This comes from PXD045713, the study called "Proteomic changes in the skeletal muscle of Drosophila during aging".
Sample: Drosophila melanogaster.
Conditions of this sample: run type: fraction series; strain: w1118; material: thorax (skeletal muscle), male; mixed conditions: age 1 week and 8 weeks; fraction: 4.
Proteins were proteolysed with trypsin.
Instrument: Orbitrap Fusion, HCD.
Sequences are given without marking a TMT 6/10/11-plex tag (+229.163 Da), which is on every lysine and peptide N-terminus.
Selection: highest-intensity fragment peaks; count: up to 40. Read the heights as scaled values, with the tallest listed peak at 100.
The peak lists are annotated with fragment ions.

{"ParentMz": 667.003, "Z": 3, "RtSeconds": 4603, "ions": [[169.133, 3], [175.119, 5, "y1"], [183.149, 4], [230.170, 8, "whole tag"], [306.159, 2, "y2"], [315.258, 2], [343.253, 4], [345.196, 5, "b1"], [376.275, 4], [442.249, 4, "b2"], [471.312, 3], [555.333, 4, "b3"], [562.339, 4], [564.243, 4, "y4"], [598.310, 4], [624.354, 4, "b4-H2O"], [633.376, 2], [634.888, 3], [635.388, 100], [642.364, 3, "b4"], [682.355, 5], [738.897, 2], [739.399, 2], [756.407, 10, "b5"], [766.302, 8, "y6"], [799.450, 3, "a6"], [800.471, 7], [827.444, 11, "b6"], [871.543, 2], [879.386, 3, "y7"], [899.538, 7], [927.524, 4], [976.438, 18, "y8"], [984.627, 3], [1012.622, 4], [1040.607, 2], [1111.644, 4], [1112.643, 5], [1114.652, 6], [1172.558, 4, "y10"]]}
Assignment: DPLSNAPVPISDEEMR
Chance of being right: 0.99
Elemental formula: C82[13C]4H140N21[15N]O30S | Monoisotopic mass: 1997.9931 Da | Share of listed intensity explained: 34% | Cleavages seen: 12 of 15 | Taxon: Drosophila melanogaster | Order not fixed by the main ion series: P7-V8, S11-D12